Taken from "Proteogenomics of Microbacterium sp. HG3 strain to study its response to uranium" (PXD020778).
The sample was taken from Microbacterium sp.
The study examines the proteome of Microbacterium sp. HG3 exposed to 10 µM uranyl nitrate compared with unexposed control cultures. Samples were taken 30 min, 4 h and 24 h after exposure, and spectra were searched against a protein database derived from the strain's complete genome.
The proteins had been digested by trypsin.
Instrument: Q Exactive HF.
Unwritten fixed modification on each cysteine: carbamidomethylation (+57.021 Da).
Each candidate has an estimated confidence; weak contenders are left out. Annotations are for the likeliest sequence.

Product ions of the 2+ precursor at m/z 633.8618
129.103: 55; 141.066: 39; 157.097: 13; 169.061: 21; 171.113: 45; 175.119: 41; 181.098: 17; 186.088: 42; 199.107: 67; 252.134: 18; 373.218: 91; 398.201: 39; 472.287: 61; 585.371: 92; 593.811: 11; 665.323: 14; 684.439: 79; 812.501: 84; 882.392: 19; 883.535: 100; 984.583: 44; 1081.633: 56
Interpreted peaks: [(169.061, "b2-NH3"), (171.113, "internal-PT-CO"), (175.119, "y1"), (181.098, "internal-PT-H2O"), (186.088, "b2"), (199.107, "internal-PT"), (373.218, "y3"), (398.201, "internal-PTAQ"), (472.287, "y4"), (585.371, "y5"), (665.323, "b7-NH3"), (684.439, "y6"), (812.501, "y7"), (883.535, "y8"), (984.583, "y9"), (1081.633, "y10")]
Ranking: {"ANPTAQVLVPTR": "very high, 99%"}
Modified residues: none; Explained intensity: 85%; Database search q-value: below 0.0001; Precursor neutral mass: 1265.709 Da; Stretches of unproven order: A1-N2, P10-T11